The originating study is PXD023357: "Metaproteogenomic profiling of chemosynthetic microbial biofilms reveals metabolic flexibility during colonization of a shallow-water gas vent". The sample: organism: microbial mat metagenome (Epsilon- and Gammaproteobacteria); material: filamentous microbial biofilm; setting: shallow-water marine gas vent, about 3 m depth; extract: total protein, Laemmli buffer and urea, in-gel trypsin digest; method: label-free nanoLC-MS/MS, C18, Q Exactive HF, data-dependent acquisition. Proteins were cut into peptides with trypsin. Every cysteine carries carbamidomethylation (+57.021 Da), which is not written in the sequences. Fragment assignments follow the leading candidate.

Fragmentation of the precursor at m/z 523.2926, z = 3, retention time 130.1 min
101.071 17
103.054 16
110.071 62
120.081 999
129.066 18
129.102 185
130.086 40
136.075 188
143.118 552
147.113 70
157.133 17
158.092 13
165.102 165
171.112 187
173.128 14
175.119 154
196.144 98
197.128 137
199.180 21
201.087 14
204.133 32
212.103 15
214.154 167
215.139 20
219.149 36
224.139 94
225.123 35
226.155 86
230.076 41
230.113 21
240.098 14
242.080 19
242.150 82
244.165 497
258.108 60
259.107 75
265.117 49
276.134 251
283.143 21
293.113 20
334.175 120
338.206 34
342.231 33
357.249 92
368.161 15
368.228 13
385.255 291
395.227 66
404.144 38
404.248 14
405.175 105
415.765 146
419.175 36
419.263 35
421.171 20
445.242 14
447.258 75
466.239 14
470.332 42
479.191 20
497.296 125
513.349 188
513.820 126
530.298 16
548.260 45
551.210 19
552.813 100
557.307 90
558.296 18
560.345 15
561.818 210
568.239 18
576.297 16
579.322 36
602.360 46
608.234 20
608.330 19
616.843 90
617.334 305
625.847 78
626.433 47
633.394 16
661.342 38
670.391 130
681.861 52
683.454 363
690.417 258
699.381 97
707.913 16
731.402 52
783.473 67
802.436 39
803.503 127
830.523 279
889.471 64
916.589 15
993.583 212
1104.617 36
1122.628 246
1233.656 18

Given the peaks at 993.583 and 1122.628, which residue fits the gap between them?
The difference is 129.045, which corresponds to glutamate (E), residue mass 129.043.

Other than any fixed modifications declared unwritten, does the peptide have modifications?
No reportable modification.

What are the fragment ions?
immonium Q 101.071
immonium F 120.081
immonium Y 136.075
a2 143.118
y1-NH3 158.092
b2 171.112
y1 175.119
internal KP 226.155
internal QE-CO 230.113
internal QE-H2O 240.098
internal QE 258.108
internal EY-CO 265.117
internal FQ 276.134
internal EY 293.113
y6(2+) 342.231
internal YFG 368.161
y3-NH3 368.228
y3 385.255
internal FQE 405.175
y7(2+) 415.765
internal QEY 421.171
y8(2+) 497.296
y4 513.349
y9-H2O(2+) 552.813
y9(2+) 561.818
internal FQEY 568.239
y10-H2O(2+) 616.843
y10-NH3(2+) 617.334
y10(2+) 625.847
y5 626.433
y6 683.454
y11(2+) 699.381
y7 830.523
y8 993.583
y9-H2O 1104.617
y9 1122.628
y10-NH3 1233.656

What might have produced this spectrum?
#1 AVFQEYFGIKPLR: high
Probably mixed in: IGAIHSIVFGGFSAEALKDR, 4+, precursor 522.79. Ions: b3 242.150, b6 579.322, y5 602.360, y6 731.402, y7 802.436, y8 889.471